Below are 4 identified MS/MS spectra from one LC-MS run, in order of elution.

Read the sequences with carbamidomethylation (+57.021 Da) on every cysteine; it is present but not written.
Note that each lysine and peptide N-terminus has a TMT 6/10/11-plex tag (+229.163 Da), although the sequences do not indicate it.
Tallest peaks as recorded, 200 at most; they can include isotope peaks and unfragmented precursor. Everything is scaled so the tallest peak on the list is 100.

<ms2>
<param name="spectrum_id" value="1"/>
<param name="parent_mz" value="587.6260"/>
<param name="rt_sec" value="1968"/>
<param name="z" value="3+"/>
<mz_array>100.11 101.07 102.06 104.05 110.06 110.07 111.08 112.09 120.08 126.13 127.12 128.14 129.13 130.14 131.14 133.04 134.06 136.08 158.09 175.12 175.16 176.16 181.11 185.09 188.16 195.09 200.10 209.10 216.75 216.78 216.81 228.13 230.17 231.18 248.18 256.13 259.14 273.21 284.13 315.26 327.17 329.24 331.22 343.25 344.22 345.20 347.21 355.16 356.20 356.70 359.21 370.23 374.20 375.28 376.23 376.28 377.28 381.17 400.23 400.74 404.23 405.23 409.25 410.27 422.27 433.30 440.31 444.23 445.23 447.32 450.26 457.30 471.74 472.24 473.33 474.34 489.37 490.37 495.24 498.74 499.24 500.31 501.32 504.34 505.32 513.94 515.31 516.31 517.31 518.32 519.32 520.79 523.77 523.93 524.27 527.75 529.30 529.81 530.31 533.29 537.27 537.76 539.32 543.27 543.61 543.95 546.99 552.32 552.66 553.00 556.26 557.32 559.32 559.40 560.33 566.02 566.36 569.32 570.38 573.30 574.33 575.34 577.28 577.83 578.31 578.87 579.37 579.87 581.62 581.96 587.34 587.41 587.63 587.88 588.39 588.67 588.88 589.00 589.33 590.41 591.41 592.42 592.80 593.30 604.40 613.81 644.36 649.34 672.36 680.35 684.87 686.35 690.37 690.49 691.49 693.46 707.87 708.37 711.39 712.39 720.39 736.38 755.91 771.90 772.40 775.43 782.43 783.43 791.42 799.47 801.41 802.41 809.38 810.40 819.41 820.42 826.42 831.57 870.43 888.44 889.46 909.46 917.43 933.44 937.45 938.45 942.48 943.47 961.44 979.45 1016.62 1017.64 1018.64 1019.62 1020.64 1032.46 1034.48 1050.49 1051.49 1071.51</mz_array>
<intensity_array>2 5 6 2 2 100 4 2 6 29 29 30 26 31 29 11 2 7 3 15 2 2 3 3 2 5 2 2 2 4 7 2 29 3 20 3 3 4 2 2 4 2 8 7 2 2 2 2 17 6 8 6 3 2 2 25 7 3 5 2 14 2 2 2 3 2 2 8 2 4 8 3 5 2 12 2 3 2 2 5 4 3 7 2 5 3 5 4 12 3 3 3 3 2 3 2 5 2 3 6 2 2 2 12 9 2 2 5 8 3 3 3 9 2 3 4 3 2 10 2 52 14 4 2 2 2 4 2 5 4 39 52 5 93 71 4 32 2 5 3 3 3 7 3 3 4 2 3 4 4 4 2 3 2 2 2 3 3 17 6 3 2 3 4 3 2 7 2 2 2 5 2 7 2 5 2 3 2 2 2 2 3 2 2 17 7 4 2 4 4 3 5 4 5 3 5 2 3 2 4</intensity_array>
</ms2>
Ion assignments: 175.12 -> y1; 347.21 -> y3; 404.23 -> y4; 517.31 -> y5; 574.33 -> y6; 711.39 -> y7; 356.20 -> y7^2; 782.43 -> y8; 942.48 -> y9; 471.74 -> y9^2; 1071.51 -> y10; 592.80 -> y11^2; 359.21 -> b1; 577.28 -> b2; 690.37 -> b3; 819.41 -> b4; 979.45 -> b5; 1050.49 -> b6; 158.09 -> y1-NH3; 259.14 -> y2-NH3; 527.75 -> y10-NH3^2; 672.36 -> b3-H2O; 801.41 -> b4-H2O; 961.44 -> b5-H2O; 1032.46 -> b6-H2O; 331.22 -> a1; 791.42 -> a4; 581.62 -> p-H2O^3; 181.11 -> internal-AH-CO; 195.09 -> internal-HG; 209.10 -> internal-AH; 228.13 -> internal-GIG; 102.06 -> imm(E); 110.07 -> imm(H); 112.09 -> imm(R-NH3); 133.04 -> imm(C(cam)); 230.17 -> tag ion; 126.13 -> tag reporter; 127.12 -> tag reporter; 128.14 -> tag reporter; 129.13 -> tag reporter; 130.14 -> tag reporter; 131.14 -> tag reporter; 111.08 -> imm(H)+i; 231.18 -> tag ion+i; 356.70 -> y7^2+i; 405.23 -> y4+i; 472.24 -> y9^2+i; 518.32 -> y5+i; 575.34 -> y6+i; 581.96 -> p-H2O^3+i; 593.30 -> y11^2+i; 712.39 -> y7+i; 783.43 -> y8+i; 802.41 -> b4-H2O+i; 820.42 -> b4+i; 1051.49 -> b6+i
First choice: EW[+31.9898]IECAHGIGATR (very likely, 90%)
Residues the ladder does not order: A11-T12

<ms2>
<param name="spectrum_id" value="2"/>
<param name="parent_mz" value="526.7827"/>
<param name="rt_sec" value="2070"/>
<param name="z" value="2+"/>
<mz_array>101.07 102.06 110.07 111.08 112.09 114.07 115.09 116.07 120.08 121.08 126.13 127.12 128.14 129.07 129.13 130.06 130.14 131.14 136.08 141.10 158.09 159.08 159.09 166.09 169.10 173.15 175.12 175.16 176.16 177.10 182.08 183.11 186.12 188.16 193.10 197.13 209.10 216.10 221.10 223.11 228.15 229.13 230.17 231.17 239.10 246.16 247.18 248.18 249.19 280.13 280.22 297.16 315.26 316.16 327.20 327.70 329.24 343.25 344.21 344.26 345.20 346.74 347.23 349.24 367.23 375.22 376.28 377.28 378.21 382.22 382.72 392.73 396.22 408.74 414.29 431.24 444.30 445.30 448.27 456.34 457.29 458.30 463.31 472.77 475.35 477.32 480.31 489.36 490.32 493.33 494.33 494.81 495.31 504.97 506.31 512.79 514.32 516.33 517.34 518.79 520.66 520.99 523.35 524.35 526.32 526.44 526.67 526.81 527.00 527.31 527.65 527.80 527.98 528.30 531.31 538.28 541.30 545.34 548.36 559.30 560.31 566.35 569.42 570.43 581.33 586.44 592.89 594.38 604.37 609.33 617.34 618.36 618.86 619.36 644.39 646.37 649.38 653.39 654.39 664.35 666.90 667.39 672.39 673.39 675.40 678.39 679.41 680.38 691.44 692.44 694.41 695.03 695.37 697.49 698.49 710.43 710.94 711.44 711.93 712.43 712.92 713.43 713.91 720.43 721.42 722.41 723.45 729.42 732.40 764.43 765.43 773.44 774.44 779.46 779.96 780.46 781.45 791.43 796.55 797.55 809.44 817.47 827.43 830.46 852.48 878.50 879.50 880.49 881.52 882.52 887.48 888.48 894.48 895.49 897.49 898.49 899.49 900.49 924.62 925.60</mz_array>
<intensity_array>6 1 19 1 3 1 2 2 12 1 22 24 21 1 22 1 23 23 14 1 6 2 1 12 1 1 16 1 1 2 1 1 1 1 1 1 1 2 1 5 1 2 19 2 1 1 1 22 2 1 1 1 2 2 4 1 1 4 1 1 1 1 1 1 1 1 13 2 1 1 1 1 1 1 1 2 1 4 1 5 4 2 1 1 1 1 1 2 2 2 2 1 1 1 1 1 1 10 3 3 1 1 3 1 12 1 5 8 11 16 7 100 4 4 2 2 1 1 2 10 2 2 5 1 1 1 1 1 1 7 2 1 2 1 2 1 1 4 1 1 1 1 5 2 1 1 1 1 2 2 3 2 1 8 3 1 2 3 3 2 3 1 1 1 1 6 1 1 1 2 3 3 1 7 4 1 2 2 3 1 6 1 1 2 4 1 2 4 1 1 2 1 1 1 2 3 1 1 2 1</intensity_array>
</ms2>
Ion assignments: 166.09 -> y1; 223.11 -> y2; 280.13 -> y3; 344.21 -> b1; 431.24 -> b2; 559.30 -> b3; 672.39 -> b4; 773.44 -> b5; 830.46 -> b6; 887.48 -> b7; 541.30 -> b3-H2O; 531.31 -> a3; 644.39 -> a4; 101.07 -> imm(Q); 120.08 -> imm(F); 230.17 -> tag ion; 126.13 -> tag reporter; 127.12 -> tag reporter; 128.14 -> tag reporter; 129.13 -> tag reporter; 130.14 -> tag reporter; 131.14 -> tag reporter; 121.08 -> imm(F)+i; 231.17 -> tag ion+i; 560.31 -> b3+i; 673.39 -> b4+i; 774.44 -> b5+i; 888.48 -> b7+i
First choice: NSQLTGGF (very likely, 85%)
Residues the ladder does not order: none

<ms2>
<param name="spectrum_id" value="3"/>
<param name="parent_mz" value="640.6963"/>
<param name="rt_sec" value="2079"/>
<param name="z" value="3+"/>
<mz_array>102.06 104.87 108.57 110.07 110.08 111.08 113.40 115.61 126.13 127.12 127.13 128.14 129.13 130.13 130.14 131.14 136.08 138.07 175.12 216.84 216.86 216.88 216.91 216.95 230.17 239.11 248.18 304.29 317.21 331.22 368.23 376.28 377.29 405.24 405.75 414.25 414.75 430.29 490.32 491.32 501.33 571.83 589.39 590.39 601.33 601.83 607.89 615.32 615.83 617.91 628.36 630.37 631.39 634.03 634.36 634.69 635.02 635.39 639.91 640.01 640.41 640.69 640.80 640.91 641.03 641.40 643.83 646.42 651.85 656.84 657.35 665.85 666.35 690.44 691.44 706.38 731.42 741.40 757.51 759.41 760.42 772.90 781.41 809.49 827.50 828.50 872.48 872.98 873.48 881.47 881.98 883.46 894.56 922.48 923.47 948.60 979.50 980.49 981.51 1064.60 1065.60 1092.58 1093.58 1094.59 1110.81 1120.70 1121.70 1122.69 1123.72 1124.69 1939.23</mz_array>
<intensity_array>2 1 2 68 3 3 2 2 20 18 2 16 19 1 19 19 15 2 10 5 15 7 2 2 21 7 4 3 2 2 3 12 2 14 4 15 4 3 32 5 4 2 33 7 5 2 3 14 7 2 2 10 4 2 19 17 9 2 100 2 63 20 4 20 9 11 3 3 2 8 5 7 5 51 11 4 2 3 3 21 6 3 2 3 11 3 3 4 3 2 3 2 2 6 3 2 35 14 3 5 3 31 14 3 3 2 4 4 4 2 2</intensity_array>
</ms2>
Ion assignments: 376.28 -> y1; 490.32 -> y2; 589.39 -> y3; 690.44 -> y4; 827.50 -> y5; 414.25 -> y5^2; 317.21 -> b1; 430.29 -> b2; 501.33 -> b3; 630.37 -> b4; 759.41 -> b5; 922.48 -> b6; 979.50 -> b7; 1092.58 -> b8; 615.32 -> b9^2; 665.85 -> b10^2; 809.49 -> y5-H2O; 405.24 -> y5-H2O^2; 571.83 -> y8-H2O^2; 741.40 -> b5-H2O; 656.84 -> b10-H2O^2; 706.38 -> b11-H2O^2; 731.42 -> a5; 634.36 -> p-H2O^3; 239.11 -> internal-HT; 102.06 -> imm(E); 110.07 -> imm(H); 136.08 -> imm(Y); 230.17 -> tag ion; 126.13 -> tag reporter; 127.12 -> tag reporter; 127.13 -> tag reporter; 128.14 -> tag reporter; 129.13 -> tag reporter; 130.13 -> tag reporter; 130.14 -> tag reporter; 131.14 -> tag reporter; 111.08 -> imm(H)+i; 405.75 -> y5-H2O^2+i; 414.75 -> y5^2+i; 491.32 -> y2+i; 590.39 -> y3+i; 615.83 -> b9^2+i; 634.69 -> p-H2O^3+i; 635.02 -> p-H2O^3+2i; 657.35 -> b10-H2O^2+i; 666.35 -> b10^2+i; 691.44 -> y4+i; 760.42 -> b5+i; 828.50 -> y5+i; 923.47 -> b6+i; 1093.58 -> b8+i; 1094.59 -> b8+2i
First choice: SLAEEYGLHTVNK isolated at M+1 (near certain, 99%)
Residues the ladder does not order: none

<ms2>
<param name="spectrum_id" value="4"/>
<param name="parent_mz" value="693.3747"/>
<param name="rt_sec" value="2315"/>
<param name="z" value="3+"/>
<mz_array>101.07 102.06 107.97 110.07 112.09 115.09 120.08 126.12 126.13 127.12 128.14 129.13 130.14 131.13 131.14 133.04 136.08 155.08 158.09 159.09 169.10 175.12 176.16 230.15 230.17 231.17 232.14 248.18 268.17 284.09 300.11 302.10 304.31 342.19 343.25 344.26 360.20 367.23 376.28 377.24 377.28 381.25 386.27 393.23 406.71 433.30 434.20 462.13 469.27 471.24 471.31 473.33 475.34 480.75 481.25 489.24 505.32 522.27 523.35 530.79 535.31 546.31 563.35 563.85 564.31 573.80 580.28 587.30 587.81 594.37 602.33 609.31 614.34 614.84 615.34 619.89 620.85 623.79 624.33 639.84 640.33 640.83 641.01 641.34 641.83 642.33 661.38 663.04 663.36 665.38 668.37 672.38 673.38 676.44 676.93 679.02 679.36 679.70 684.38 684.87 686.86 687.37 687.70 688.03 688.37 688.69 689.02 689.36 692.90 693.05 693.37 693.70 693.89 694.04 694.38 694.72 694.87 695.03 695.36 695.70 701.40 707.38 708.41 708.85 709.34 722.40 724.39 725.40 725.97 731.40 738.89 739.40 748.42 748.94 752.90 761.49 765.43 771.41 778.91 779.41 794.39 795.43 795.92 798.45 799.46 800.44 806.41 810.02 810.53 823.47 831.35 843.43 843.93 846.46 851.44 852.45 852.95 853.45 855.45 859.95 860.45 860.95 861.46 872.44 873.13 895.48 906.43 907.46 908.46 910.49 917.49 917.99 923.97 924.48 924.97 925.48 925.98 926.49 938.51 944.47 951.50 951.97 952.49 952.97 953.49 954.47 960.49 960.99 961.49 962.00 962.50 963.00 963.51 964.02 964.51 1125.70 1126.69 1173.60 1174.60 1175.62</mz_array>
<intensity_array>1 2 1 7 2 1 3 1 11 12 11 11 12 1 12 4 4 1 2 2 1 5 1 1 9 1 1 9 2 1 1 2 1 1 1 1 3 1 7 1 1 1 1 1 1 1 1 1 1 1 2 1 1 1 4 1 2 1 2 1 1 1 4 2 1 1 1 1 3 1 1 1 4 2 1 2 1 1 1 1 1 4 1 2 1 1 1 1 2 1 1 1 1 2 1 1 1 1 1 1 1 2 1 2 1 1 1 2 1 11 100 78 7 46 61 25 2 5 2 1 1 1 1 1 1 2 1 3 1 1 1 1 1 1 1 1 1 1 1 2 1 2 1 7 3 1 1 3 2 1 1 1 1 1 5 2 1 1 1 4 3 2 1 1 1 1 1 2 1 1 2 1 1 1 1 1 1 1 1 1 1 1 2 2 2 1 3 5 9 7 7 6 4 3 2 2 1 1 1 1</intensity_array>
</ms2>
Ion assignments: 175.12 -> y1; 232.14 -> y2; 360.20 -> y3; 489.24 -> y4; 602.33 -> y5; 701.40 -> y6; 798.45 -> y7; 614.34 -> y10^2; 778.91 -> y13^2; 843.43 -> y14^2; 393.23 -> b1; 522.27 -> b2; 609.31 -> b3; 722.40 -> b4; 851.44 -> b5; 640.83 -> b8^2; 738.89 -> b10^2; 795.43 -> b11^2; 859.95 -> b12^2; 923.97 -> b13^2; 952.49 -> b14^2; 158.09 -> y1-NH3; 342.19 -> y3-H2O; 684.38 -> y6-NH3; 469.27 -> y8-NH3^2; 687.37 -> p-H2O^3; 693.37 -> p^3; 101.07 -> imm(Q); 102.06 -> imm(E); 112.09 -> imm(R-NH3); 133.04 -> imm(C(cam)); 136.08 -> imm(Y); 230.17 -> tag ion; 126.12 -> tag reporter; 126.13 -> tag reporter; 127.12 -> tag reporter; 128.14 -> tag reporter; 129.13 -> tag reporter; 130.14 -> tag reporter; 131.14 -> tag reporter; 231.17 -> tag ion+i; 614.84 -> y10^2+i; 641.34 -> b8^2+i; 687.70 -> p-H2O^3+i; 688.03 -> p-H2O^3+2i; 688.37 -> p-H2O^3+3i; 693.70 -> p^3+i; 694.04 -> p^3+2i; 739.40 -> b10^2+i; 779.41 -> y13^2+i; 799.46 -> y7+i; 843.93 -> y14^2+i; 860.45 -> b12^2+i; 860.95 -> b12^2+2i; 924.48 -> b13^2+i
First choice: YESLELCRPVLQ[+0.9840]QGR (very likely, 90%)
Residues the ladder does not order: L6-R8

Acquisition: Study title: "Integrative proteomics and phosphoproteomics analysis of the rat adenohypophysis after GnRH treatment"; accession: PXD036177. The sample was taken from Rattus norvegicus. Conditions of this sample: material: adenohypophysis; multiplexed conditions: negative control and GnRH (gonadorelin) treated. The peptides come from proteins digested with trypsin. Setup: Q Exactive HF, HCD.